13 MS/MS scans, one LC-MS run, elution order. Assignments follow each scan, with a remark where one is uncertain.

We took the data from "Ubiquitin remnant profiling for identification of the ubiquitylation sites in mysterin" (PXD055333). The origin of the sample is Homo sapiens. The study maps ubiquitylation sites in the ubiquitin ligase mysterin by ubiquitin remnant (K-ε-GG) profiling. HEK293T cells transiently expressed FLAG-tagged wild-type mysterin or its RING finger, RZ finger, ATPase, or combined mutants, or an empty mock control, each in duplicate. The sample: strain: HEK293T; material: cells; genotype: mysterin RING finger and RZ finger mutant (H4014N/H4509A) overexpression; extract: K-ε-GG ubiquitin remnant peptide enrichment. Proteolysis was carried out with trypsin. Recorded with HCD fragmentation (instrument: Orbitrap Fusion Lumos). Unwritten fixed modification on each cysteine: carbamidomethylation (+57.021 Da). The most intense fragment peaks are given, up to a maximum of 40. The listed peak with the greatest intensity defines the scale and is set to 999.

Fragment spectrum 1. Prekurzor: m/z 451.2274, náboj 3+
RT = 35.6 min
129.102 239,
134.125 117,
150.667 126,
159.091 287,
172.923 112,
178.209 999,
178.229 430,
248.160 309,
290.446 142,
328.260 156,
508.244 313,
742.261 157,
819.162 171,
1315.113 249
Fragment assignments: y2 248.160, y4 508.244, y1-18 129.102, Imm-W 159.091
Suggested sequence: KK(+114.04)ESAWEMTK
Reliability: low
Alternatives: K(+114.04)KESAWEMTK - very low
Positional isomers that this scan does not fully resolve.

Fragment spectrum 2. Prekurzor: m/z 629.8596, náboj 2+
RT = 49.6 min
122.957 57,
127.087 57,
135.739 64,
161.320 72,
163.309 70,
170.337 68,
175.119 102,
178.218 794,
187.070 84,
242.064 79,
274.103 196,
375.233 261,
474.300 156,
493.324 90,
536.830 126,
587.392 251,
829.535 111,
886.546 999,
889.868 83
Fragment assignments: y1 175.119, y3 375.233, y4 474.300, y5 587.392, y6 829.535, y7 886.546, y9^2 536.830, b2 187.070, b3 274.103
Suggested sequence: ADSVGK(+114.04)LVTVR
Reliability: high
Modifications: a diglycine remnant of ubiquitin on K6
Explained intensity: 61%
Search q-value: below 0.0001
Organism: Homo sapiens

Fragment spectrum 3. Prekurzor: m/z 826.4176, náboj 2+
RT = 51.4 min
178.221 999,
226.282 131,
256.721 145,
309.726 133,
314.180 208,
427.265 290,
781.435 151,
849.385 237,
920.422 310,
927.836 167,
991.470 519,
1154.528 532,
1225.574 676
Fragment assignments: y7 849.385, y8 920.422, y9 991.470, y10 1154.528, y11 1225.574, b3 427.265, internal AK(+114.04) 314.180
Suggested sequence: IAK(+114.04)AYAALTDEESR
Reliability: fairly high
Modifications: a diglycine remnant of ubiquitin on K3
Explained intensity: 62%
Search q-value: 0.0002
Organism: Homo sapiens

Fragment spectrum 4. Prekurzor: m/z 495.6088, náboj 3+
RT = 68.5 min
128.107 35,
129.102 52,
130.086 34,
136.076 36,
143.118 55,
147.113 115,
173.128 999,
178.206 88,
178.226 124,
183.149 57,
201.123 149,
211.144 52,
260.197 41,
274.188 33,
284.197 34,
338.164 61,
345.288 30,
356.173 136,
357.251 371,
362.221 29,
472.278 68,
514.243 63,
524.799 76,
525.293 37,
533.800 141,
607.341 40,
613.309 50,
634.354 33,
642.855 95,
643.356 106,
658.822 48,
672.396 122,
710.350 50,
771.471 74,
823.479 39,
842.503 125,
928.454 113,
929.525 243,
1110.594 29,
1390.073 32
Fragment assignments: y1 147.113, y2 260.197, y3 357.251, y4 472.278, y6 672.396, y7 771.471, y8 842.503, y9 929.525, y10^2 533.800, y11^2 607.341, y12^2 642.855, b2 201.123, b12^2 613.309, y1-18 129.102, y1-17 130.086, y10-18^2 524.799, y10-17^2 525.293, a2 173.128, internal PI-28 183.149, internal PI 211.144, internal AFH 356.173, y12^2 iso1 643.356
Suggested sequence: SIAFHSAVSLDPIK
Reliability: high
Modifications: none
Explained intensity: 77%
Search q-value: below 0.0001
Organism: Homo sapiens

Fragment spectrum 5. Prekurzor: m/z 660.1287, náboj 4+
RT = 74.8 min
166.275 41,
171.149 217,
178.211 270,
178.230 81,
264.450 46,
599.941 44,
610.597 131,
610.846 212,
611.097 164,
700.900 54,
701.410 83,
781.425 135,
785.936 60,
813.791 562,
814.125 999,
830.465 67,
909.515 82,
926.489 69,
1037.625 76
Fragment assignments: y7 781.425, y8 909.515, y9 1037.625, y14^2 785.936, y22^3 813.791, y22^4 610.597, b13^2 700.900, b12-17^2 610.846, a2 171.149, y22^3 iso1 814.125
Suggested sequence: VVPGNRVTIMGIYSIKKFGLTTSR
Reliability: fairly high
Modifications: none
Explained intensity: 75%
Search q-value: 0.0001
Organism: Homo sapiens

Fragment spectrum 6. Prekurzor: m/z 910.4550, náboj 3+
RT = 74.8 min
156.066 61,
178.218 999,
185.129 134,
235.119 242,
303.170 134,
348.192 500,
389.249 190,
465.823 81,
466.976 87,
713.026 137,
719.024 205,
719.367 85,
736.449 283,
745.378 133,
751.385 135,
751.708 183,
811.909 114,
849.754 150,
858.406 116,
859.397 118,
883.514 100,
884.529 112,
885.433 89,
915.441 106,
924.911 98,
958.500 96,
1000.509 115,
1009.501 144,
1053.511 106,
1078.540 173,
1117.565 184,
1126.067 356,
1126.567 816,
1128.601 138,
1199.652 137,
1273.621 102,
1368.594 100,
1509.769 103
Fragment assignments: y2 389.249, y5 736.449, y6 883.514, y8 1128.601, y18^2 1126.067, b2 185.129, b3 348.192, b15^2 858.406, y16-17^2 1000.509, y18-17^2 1117.565, y18^2 iso1 1126.567
Suggested sequence: LAYMPHTFFIGDHANMFPHLK(+114.04)K
Reliability: fairly high
Modifications: a diglycine remnant of ubiquitin on K21
Explained intensity: 41%
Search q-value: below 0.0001
Organism: Homo sapiens

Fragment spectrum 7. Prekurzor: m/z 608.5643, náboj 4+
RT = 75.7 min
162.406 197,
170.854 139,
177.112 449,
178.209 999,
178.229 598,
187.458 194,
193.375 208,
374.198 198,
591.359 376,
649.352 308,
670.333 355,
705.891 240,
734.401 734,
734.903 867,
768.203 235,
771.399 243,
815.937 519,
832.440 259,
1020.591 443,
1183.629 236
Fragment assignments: y7 1020.591, y8 1183.629, y9^2 649.352, y10^2 705.891, y11^2 734.401, y12^2 815.937, b6 670.333, y11^2 iso1 734.903
Suggested sequence: IAQDLEMYGINYFEIKNK(+114.04)K
Reliability: low
Alternatives: IAQDLEMYGINYFEIK(+114.04)NKK - very low
Positional isomers that this scan does not fully resolve.
Organism: Homo sapiens

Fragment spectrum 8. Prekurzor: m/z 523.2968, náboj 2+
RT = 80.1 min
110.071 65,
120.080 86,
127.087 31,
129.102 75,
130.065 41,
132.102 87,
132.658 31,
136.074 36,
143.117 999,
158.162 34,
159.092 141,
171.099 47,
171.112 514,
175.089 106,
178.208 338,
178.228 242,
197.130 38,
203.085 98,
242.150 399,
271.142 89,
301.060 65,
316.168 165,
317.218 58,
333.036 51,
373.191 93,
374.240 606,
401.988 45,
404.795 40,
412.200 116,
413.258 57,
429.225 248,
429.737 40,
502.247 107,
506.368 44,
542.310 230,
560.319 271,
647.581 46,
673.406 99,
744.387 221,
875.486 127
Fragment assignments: y1 132.102, y2 374.240, y3 560.319, y4 673.406, y6 875.486, b2 171.112, b3 242.150, b4 373.191, y3-18 542.310, y6-17^2 429.737, a2 143.117, internal AM-28 175.089, internal AM 203.085, internal AML 316.168, internal WK(+114.04) 429.225, internal AMLW 502.247, Imm-W 159.092
Suggested sequence: AVAMLWK(+114.04)L
Reliability: high
Modifications: a diglycine remnant of ubiquitin on K7
Explained intensity: 70%
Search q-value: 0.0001
Organism: Homo sapiens

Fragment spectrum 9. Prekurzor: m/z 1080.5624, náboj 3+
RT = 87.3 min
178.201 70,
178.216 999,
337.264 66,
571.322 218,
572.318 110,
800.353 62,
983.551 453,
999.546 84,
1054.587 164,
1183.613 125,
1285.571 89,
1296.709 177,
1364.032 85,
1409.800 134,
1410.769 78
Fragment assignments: y9 983.551, y10 1054.587, y12 1296.709, y13 1409.800
Suggested sequence: NEGK(+114.04)LYPANFQGSNPVLLEAPVDSSPLIR
Reliability: low

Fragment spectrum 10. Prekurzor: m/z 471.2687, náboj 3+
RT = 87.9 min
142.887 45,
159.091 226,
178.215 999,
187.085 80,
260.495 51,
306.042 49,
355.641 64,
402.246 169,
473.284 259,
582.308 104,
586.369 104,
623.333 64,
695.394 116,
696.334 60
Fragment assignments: y3 402.246, y4 473.284, y5 586.369, b5 582.308, b6 695.394
Suggested sequence: SLHMLLMLALNR
Reliability: fairly high
Modifications: none
Explained intensity: 31%
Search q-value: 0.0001
Organism: Homo sapiens

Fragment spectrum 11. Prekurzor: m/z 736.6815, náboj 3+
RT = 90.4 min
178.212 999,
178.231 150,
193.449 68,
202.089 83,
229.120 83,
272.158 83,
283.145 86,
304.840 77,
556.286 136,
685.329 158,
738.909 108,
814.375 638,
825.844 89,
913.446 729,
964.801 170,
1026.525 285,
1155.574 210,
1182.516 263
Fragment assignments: y4 556.286, y5 685.329, y6 814.375, y7 913.446, y8 1026.525, y9 1155.574, b9 1182.516, internal VE 229.120
Suggested sequence: CSSVK(+114.04)YDVEIVEEYFAR
Reliability: fairly high
Modifications: a diglycine remnant of ubiquitin on K5
Explained intensity: 57%
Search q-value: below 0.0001
Organism: Homo sapiens

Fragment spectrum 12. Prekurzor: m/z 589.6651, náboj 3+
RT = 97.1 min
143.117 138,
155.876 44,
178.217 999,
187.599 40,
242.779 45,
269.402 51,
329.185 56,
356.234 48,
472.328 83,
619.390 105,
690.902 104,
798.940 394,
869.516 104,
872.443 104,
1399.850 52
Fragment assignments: y4 472.328, y5 619.390, y11^2 690.902, y13^2 798.940, b8 872.443, a2 143.117
Suggested sequence: GLSELRSELYFLIAR
Reliability: fairly high
Modifications: none
Explained intensity: 39%
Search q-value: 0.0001
Organism: Homo sapiens

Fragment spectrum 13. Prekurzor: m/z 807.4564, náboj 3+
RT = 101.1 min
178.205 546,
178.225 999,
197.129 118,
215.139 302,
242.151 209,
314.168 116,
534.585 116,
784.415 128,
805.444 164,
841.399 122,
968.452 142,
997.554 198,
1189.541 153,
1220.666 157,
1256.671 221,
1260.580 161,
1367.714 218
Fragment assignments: y11 1220.666, y12 1367.714, y13^2 805.444, y17^2 997.554, b3 314.168, a2 215.139
Suggested sequence: ELALSALLK(+114.04)FVQLEGAHPLEK
Reliability: fairly high
Modifications: a diglycine remnant of ubiquitin on K9
Explained intensity: 28%
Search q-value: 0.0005
Organism: Homo sapiens